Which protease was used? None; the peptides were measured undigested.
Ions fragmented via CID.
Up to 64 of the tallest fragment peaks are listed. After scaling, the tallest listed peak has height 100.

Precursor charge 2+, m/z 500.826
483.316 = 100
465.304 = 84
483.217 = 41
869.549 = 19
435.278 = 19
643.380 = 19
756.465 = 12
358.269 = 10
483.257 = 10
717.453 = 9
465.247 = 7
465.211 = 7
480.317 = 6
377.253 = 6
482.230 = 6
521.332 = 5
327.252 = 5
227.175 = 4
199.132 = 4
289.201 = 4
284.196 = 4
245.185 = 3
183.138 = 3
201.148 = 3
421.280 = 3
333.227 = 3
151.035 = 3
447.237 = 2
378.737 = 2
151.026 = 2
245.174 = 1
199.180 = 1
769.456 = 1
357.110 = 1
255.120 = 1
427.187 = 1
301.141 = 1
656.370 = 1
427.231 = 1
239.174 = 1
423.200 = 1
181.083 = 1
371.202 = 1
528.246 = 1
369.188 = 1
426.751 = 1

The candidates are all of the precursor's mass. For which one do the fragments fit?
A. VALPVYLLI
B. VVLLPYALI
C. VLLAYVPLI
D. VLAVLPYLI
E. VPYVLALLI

Candidate A.

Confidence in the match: 0.99
Interpreted peaks:
227.18,y2-H2O
245.19,y2
284.20,b3
358.27,y3
480.32,b5
521.33,y4
643.38,b6
717.45,y6
756.47,b7
869.55,b8